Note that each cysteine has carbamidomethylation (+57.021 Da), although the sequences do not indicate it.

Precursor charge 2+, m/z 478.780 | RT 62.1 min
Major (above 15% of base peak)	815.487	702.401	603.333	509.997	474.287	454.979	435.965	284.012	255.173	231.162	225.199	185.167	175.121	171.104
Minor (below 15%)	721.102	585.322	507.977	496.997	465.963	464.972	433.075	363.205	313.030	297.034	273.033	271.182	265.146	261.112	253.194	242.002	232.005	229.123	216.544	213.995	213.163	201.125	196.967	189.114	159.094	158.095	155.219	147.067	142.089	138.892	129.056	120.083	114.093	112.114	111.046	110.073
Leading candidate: (+42.01)-VLVEWLR (0.90)
Modified residues: acetylation on the N-terminus | Calculated monoisotopic mass: 955.5491 Da | Backbone bonds with an ion: 5 of 6 | Residues the ladder does not order: W5-L6
Fragment annotation: a1 at 114.093, b1 at 142.089, y1-NH3 at 158.095, W immonium at 159.094, y1 at 175.121, internal-LV-CO at 185.167, internal-VE-CO at 201.125, internal-LV at 213.163, internal-VE at 229.123, b2 at 255.173, y2-NH3 at 271.182, y3 at 474.287, y4-H2O at 585.322, y4 at 603.333, y5 at 702.401, y6 at 815.487

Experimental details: The origin of the sample is Homo sapiens. Cleavage enzyme: trypsin. The data were collected using HCD fragmentation.